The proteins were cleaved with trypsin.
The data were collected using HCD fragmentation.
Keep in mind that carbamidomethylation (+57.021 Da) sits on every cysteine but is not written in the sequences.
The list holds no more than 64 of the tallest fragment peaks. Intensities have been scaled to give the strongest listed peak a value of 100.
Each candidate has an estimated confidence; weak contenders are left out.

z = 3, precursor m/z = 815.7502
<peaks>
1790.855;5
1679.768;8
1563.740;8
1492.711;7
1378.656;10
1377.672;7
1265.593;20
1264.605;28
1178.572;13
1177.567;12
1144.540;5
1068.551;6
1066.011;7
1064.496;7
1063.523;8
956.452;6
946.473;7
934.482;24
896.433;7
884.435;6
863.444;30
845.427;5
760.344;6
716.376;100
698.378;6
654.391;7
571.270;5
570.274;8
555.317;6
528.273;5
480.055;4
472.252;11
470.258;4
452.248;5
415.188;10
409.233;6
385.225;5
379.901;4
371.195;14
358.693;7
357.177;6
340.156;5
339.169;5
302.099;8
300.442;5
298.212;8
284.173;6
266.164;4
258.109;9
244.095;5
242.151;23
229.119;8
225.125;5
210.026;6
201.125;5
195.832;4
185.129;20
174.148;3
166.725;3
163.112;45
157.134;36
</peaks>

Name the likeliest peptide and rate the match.
* AILQEVLDADLSNEAFPFSTHK [almost certain]

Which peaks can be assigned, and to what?
157.134 a2+; 185.129 b2+; 201.125 int. LS; 229.119 int. EV; 242.151 int. LQ; 244.095 int. NE; 258.109 int. QE; 266.164 y2-H2O+; 284.173 y2+; 298.212 b3+; 302.099 int. DAD; 339.169 int. QEV-H2O; 357.177 int. QEV; 358.693 y6++; 371.195 int. LQE; 385.225 y3+; 472.252 y4+; 555.317 b5+; 654.391 b6+; 716.376 y6+; 845.427 y7-H2O+; 863.444 y7+; 896.433 y16++; 934.482 y8+; 1063.523 y9+; 1066.011 y19-NH3++; 1068.551 b10+; 1177.567 y10+; 1178.572 y10+ isotope; 1264.605 y11+; 1377.672 y12+; 1492.711 y13+; 1563.740 y14+

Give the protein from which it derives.
Sarcosine dehydrogenase, mitochondrial (SARDH, Q9UL12), residues 692 to 713.

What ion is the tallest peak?
m/z 716.376 corresponds to y6+, i.e. the last 6 residues (PFSTHK), charge 1+.

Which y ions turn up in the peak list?
y2, y3, y4, y6, y7, y8, y9, y10, y11, y12, y13, y14 and y16.

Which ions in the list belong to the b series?
b2, b3, b5, b6 and b10.